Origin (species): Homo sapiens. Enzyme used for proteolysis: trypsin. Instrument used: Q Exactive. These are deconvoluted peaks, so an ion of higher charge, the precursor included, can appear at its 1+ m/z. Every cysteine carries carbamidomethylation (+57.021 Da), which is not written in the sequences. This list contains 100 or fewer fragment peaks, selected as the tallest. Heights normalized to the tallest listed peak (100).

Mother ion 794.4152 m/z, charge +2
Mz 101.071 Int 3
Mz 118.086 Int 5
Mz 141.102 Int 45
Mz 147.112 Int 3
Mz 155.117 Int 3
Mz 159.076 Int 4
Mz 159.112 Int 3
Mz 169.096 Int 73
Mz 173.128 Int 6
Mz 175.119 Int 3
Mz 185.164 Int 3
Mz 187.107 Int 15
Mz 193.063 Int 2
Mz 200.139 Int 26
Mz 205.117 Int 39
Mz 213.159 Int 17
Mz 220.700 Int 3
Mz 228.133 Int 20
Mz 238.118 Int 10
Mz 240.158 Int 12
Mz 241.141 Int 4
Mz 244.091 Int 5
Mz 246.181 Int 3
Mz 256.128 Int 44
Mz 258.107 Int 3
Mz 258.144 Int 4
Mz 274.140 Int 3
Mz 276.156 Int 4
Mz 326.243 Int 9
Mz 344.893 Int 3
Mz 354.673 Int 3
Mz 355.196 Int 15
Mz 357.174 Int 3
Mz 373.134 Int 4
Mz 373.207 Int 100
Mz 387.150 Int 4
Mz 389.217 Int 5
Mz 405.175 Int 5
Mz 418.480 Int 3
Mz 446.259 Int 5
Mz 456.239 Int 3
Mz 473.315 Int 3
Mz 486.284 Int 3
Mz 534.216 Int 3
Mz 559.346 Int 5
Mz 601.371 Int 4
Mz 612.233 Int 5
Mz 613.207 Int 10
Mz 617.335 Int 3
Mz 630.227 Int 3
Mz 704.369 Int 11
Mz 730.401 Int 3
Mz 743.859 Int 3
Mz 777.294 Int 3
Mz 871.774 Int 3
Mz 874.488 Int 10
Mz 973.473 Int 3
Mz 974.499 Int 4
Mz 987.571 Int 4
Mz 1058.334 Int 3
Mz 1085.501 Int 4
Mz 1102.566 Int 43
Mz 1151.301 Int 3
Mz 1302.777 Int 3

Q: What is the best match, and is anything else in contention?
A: VLIFQEENEIPASV
Conf.: 99%

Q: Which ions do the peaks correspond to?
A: 101.07 imm(Q); 118.09 y_1; 185.16 a_2; 187.11 y_2-18; 205.12 y_2; 213.16 b_2; 238.12 internal-PAS-18; 256.13 internal-PAS; 258.14 y_3-18; 276.16 y_3; 326.24 b_3; 355.20 y_4-18; 357.17 internal-NEI; 373.13 internal-EEN; 373.21 y_4; 387.15 internal-QEE; 389.22 internal-IFQ; 405.18 internal-FQE; 473.32 b_4; 486.28 y_5; 534.22 internal-FQEE; 601.37 b_5; 730.40 b_6; 1085.50 b_9-17

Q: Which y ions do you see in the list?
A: y1, y2, y3, y4 and y5.

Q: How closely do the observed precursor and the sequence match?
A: m/z (calc) = 794.4169; error = -2.1 ppm.

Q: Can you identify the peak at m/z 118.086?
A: m/z 118.086: y_1, the last residue (V), charge 1+.